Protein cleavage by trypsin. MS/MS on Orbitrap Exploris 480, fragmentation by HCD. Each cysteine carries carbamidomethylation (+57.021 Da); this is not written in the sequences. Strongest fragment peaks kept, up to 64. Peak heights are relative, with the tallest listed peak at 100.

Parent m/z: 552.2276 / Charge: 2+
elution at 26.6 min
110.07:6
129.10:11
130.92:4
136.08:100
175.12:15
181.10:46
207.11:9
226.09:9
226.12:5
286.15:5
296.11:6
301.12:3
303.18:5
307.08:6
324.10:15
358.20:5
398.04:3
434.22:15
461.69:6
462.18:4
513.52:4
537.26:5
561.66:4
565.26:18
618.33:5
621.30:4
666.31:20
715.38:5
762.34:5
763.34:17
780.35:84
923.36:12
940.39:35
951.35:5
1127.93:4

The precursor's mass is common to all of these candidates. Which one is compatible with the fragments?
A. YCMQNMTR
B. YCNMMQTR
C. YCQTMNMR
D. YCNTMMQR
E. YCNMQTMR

Best fit: D

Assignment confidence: 99%
Fragment annotation:
  136.08 imm(Y)
  175.12 y1
  286.15 y2-NH3
  296.11 a2
  303.18 y2
  324.10 b2
  434.22 y3
  461.69 y7-H2O++
  462.18 y7-NH3++
  565.26 y4
  666.31 y5
  762.34 y6-H2O
  763.34 y6-NH3
  780.35 y6
  923.36 y7-NH3
  940.39 y7